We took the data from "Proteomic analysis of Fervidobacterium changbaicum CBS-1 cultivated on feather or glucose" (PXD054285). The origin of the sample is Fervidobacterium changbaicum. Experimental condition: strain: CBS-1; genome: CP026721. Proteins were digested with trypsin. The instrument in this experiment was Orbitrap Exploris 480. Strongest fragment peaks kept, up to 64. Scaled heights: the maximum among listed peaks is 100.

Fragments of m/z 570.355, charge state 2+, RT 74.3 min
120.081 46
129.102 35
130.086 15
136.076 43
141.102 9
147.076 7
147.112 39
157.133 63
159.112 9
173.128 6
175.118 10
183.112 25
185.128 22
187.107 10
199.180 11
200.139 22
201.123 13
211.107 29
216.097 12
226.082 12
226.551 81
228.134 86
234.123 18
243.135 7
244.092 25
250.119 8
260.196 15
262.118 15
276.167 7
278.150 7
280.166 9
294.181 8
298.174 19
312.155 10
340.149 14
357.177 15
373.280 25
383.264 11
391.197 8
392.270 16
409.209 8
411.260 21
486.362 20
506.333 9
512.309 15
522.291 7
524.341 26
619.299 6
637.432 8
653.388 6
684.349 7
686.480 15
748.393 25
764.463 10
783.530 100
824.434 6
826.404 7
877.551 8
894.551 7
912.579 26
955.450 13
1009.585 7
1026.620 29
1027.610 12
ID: INEPSIILLK
Confidence: 99%
Elemental formula: C53H94N12O15 | Matched intensity: 48% | Protein: Uncharacterized protein (CBS1_10205, A0ABX5QUC8) | Taxon: Fervidobacterium changbaicum | Observed mass: 1138.695 Da | Peptide ends: one end was not made by the enzyme | Residues whose order the peaks leave open: S5-I6
Identified fragments:
ion	m/z
y7	783.530
b2	228.134
y1	147.112
y1-H2O	129.102
y9	1026.620
b2-NH3	211.107
y8	912.579
internal PSIIL	524.341
y3	373.280
a2	200.139
internal PSII	411.260
y4	486.362
internal PSI	298.174
y7(2+)	392.270
y6	686.480
y2	260.196
b3	357.177
y1-NH3	130.086
b3-NH3	340.149
y7-H2O(2+)	383.264
internal PSI-H2O	280.166
y9-NH3	1009.585